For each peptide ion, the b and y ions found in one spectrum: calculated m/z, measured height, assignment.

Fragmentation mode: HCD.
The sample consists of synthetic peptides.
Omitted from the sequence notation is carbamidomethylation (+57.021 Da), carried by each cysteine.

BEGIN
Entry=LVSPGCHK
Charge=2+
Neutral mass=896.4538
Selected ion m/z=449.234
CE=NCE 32
147.113|12 = y1
213.160|45 = b2
284.172|11 = y2
299.642|42 = y5^2+
300.192|8 = b3
343.158|25 = y6^2+
501.224|12 = y4
598.277|66 = y5
685.309|100 = y6
END

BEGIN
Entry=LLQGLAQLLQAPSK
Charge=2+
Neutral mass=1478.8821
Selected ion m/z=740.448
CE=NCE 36
147.113|15 = y1
227.175|26 = b2
234.145|14 = y2
331.198|100 = y3
355.234|24 = b3
402.235|64 = y4
412.255|12 = b4
530.293|27 = y5
596.377|4 = b6
643.377|42 = y6
724.435|5 = b7
756.461|33 = y7
884.520|19 = y8
955.557|52 = y9
1068.641|10 = y10
1125.663|32 = y11
1253.721|10 = y12
END

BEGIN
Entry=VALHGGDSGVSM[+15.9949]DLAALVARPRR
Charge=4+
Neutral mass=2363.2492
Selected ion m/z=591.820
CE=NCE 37
171.113|13 = b2
175.119|77 = y1
421.256|18 = b4
428.273|5 = y3
434.285|4 = y7^2+
462.266|10 = y12^3+
469.804|32 = y8^2+
478.277|6 = b5
490.743|6 = b11^2+
505.323|86 = y9^2+
561.865|58 = y10^2+
619.378|100 = y11^2+
650.326|18 = b7
692.896|22 = y12^2+
736.412|37 = y13^2+
794.379|86 = b9
893.448|34 = b10
972.508|5 = y19^2+
980.480|9 = b11
END